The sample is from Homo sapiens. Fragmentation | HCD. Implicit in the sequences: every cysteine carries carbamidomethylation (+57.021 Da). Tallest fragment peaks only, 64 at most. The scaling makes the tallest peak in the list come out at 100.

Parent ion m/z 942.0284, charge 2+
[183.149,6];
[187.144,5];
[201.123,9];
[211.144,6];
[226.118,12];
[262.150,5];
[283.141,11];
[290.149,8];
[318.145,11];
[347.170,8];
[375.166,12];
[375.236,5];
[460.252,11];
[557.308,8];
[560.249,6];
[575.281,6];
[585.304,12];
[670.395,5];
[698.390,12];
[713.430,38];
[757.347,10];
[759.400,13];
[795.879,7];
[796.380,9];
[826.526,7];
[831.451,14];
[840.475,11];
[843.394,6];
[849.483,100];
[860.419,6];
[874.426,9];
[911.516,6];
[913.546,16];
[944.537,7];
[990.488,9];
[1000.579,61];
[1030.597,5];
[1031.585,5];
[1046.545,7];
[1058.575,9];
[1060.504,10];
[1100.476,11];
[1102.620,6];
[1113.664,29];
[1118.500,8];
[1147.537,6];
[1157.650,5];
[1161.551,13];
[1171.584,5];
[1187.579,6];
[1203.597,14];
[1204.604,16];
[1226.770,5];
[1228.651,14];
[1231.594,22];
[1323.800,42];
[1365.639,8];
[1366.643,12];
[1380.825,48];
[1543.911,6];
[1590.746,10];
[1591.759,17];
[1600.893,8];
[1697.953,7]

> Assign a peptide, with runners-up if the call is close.
- NAPGYGPIISSLPQLLSR: secure, 99%

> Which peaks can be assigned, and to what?
m/z 262.150: y(2)
m/z 375.236: y(3)
m/z 713.430: y(6)
m/z 826.526: y(7)
m/z 913.546: y(8)
m/z 1000.579: y(9)
m/z 1113.664: y(10)
m/z 1323.800: y(12)
m/z 1380.825: y(13)
m/z 1600.893: y(15)
m/z 1697.953: y(16)
m/z 849.483: y(16)²⁺
m/z 283.141: b(3)
m/z 560.249: b(6)
m/z 840.475: y(16)-H2O²⁺
m/z 183.149: int. PI-CO
m/z 201.123: int. IS
m/z 211.144: int. PI
m/z 226.118: int. PQ
m/z 318.145: int. PGY
m/z 375.166: int. PGYG
m/z 585.304: int. PGYGPI

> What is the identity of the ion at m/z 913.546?
Peak m/z 913.546 -> y(8): the last 8 residues (SLPQLLSR), charge 1+.

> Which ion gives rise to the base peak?
The ion at m/z 849.483 is y(16)²⁺, corresponding to the last 16 residues (PGYGPIISSLPQLLSR), charge 2+.

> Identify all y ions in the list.
y2, y3, y6, y7, y8, y9, y10, y12, y13, y15 and y16.